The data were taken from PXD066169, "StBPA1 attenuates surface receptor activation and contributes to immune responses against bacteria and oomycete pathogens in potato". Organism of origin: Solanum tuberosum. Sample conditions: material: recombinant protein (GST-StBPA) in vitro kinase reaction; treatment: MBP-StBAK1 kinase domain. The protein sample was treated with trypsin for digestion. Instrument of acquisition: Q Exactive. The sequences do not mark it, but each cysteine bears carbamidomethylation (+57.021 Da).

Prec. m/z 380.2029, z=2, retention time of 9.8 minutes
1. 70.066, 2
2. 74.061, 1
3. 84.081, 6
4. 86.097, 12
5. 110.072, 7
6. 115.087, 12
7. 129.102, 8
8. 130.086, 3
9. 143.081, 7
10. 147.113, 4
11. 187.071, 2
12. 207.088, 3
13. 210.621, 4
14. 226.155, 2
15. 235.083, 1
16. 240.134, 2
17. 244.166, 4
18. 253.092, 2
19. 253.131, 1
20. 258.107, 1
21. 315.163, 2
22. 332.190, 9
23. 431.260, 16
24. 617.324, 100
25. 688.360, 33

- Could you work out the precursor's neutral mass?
  Result 758.391 Da; calc: (m/z − 1.00728) × 2.

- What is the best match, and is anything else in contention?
  AAGEVGQK, probability 99%

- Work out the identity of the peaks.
  147.113 (y1) | 332.190 (y3) | 431.260 (y4) | 617.324 (y6) | 688.360 (y7) | 143.081 (b2) | 129.102 (y1-H2O) | 130.086 (y1-NH3) | 315.163 (y3-NH3) | 115.087 (a2) | 187.071 (int. GE) | 258.107 (int. AGE) | 84.081 (imm(K-NH3))

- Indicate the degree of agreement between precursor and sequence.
  Using the theoretical m/z of 380.2034, one obtains an error of -1.3 ppm.

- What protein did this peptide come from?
  RRM domain-containing protein (KY290_030264, A0ABQ7UN42), residues 224 to 231; it is shared, with other genes numbering 2.

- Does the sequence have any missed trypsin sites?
  Missed sites: 0.

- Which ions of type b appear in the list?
  b2.